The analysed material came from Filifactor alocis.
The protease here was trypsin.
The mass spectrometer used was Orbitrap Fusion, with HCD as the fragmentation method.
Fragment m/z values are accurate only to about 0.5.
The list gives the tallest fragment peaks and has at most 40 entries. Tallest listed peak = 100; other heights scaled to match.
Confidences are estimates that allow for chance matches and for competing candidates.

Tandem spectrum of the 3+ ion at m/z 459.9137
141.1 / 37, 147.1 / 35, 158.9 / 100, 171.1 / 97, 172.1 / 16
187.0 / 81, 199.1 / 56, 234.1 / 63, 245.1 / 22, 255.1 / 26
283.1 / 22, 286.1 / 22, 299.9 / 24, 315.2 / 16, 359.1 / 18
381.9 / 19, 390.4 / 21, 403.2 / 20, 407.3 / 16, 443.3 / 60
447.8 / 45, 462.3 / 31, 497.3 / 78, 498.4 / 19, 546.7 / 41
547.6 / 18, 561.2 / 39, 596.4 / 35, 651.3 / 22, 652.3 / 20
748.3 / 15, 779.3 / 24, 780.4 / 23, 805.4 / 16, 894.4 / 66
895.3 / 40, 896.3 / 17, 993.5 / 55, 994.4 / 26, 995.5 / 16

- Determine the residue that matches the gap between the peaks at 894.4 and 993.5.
  A gap of 99.1 fits valine (V), residue mass 99.1.

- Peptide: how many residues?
  The peptide has 12 residues.

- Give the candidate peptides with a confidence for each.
  GEVVVDKDEFIK (99%)

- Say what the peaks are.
  147.1 is y(1), 407.3 is y(3), 651.3 is y(5), 779.3 is y(6), 390.4 is y(6)^2+, 894.4 is y(7), 447.8 is y(7)^2+, 993.5 is y(8), 497.3 is y(8)^2+, 546.7 is y(9)^2+, 596.4 is y(10)^2+, 187.0 is b(2), 286.1 is b(3), 158.9 is a(2), 895.3 is y(7) isotope, 994.4 is y(8) isotope

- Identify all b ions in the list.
  b2 and b3.

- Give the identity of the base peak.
  At m/z 158.9: a(2), corresponding to the first 2 residues (GE), charge 1+, minus CO.

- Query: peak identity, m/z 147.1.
  That peak, m/z 147.1, is y(1): the last residue (K), charge 1+.